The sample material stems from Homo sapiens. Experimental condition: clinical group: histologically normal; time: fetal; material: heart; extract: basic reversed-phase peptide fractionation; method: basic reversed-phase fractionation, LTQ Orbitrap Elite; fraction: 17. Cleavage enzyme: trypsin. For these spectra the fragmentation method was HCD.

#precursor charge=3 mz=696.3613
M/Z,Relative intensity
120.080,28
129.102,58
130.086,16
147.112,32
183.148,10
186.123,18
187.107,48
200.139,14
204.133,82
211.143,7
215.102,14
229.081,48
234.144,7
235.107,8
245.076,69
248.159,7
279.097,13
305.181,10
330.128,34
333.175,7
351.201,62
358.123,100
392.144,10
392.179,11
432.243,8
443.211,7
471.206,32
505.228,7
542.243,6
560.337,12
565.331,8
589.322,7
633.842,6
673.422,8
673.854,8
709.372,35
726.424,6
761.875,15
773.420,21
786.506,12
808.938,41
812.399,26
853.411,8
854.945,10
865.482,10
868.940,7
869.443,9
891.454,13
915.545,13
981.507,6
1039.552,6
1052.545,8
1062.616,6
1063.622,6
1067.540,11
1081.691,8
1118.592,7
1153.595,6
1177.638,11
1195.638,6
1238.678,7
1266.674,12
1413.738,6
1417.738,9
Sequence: (+43.01)-ADEIAKAQVARPGGDTIFGK
Match confidence: probable
Next best: nothing close
PTMs: carbamylation on the N-terminus
Molecular formula: C90H147N27O30
Calculated monoisotopic mass: 2086.0807 Da
Intensity explained: 37%
Protein match: Adenosine 5'-monophosphoramidase HINT1 (HINT1, P49773)
Residues: 2-21
Peak labels: imm(F) (120.080); y1-18 (129.102); y1-17 (130.086); y1 (147.112); y2-18 (186.123); y2-17 (187.107); y2 (204.133); y3 (351.201); y5 (565.331); b15^2 (761.875); b16^2 (812.399); b17^2 (868.940); b17^2+i (869.443); y9 (891.454); y11 (1118.592)